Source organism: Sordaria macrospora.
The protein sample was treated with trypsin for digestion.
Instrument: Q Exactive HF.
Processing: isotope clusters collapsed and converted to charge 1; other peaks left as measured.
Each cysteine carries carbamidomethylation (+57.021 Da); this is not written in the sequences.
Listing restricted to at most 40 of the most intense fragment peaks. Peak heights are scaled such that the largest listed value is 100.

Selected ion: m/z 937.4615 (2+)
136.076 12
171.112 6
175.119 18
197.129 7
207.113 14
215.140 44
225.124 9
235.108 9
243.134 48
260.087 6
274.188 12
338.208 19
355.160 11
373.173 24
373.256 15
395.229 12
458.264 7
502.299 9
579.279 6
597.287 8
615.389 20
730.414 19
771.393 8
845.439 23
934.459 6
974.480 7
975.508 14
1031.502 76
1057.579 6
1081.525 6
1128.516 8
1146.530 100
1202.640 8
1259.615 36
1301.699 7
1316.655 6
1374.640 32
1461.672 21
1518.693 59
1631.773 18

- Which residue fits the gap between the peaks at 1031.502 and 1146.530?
  The gap comes to 115.028. The residue that fits is aspartate (D), residue mass 115.027.

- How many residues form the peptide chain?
  17 residues long.

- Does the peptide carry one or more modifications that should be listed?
  None to report.

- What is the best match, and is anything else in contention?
  ELLGSDIDGEDDLEVVR
Estimated probability: 99%
Other candidates: none found

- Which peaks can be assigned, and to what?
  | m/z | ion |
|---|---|
| 171.112 | int LG |
| 175.119 | y(1) |
| 215.140 | a(2) |
| 225.124 | b(2)-H2O |
| 243.134 | b(2) |
| 260.087 | int GSD |
| 274.188 | y(2) |
| 338.208 | b(3)-H2O |
| 373.173 | int LGSD |
| 373.256 | y(3) |
| 395.229 | b(4)-H2O |
| 502.299 | y(4) |
| 597.287 | b(6)-H2O |
| 615.389 | y(5) |
| 730.414 | y(6) |
| 845.439 | y(7) |
| 974.480 | y(8) |
| 1031.502 | y(9) |
| 1128.516 | y(10)-H2O |
| 1146.530 | y(10) |
| 1259.615 | y(11) |
| 1374.640 | y(12) |
| 1461.672 | y(13) |
| 1518.693 | y(14) |
| 1631.773 | y(15) |

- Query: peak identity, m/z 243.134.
  The identity of the m/z 243.134 peak is b(2): the first 2 residues (EL), charge 1+.

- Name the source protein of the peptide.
  FAD dependent oxidoreductase domain-containing protein (SMACR_05463, A0A8S8ZLA0), residues 360 to 376.

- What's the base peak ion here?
  m/z 1146.530 represents y(10), namely the last 10 residues (DGEDDLEVVR), charge 1+.